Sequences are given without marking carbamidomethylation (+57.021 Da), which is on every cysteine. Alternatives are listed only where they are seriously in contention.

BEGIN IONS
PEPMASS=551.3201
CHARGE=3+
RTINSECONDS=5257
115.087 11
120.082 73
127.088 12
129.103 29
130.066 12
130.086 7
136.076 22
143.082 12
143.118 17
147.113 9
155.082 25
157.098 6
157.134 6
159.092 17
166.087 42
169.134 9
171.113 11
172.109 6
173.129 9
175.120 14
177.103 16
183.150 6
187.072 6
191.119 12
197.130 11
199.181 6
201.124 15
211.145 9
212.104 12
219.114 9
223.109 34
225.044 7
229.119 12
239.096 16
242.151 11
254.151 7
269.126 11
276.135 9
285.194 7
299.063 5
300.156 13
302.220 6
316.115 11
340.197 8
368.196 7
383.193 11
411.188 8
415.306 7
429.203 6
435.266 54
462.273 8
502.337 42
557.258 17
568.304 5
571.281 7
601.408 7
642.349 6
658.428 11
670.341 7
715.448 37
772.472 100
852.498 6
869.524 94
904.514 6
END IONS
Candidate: AAVEEGILPGGGVSLLR[Methyl]
Confidence: more likely than not, 70%
Neutral mass: 1650.938 Da
Fragment ions:
m/z 772.472: y8
m/z 869.524: y9
m/z 435.266: y9(2+)
m/z 502.337: y4
m/z 715.448: y7
m/z 129.103: internal-GV-CO
m/z 155.082: internal-PG
m/z 557.258: b6
m/z 143.118: internal-AV-CO
m/z 201.124: internal-SL
m/z 300.156: internal-AVE
m/z 212.104: internal-PGG
m/z 127.088: internal-PG-CO
m/z 143.082: b2
m/z 229.119: internal-VE
m/z 115.087: a2
m/z 658.428: y6
m/z 269.126: internal-PGGG
m/z 316.115: internal-EEG
m/z 242.151: b3
m/z 171.113: internal-AV
m/z 211.145: internal-LP
m/z 173.129: internal-SL-CO
m/z 285.194: y2-NH3
m/z 368.196: internal-PGGGV
m/z 670.341: b7
m/z 601.408: y5
m/z 415.306: y3
m/z 642.349: a7
m/z 183.150: internal-LP-CO
m/z 302.220: y2
m/z 429.203: internal-AVEE
m/z 157.098: internal-GV
m/z 172.109: y1-NH3
m/z 852.498: y9-NH3
m/z 187.072: internal-EG

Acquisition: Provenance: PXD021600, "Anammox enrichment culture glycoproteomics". The study covers Candidatus Kuenenia stuttgartensis and Candidatus Brocadia sapporoensis. Conditions of this sample: material: enrichment culture biomass. Enzyme: trypsin. Fragmentation by HCD; spectra measured on Q Exactive.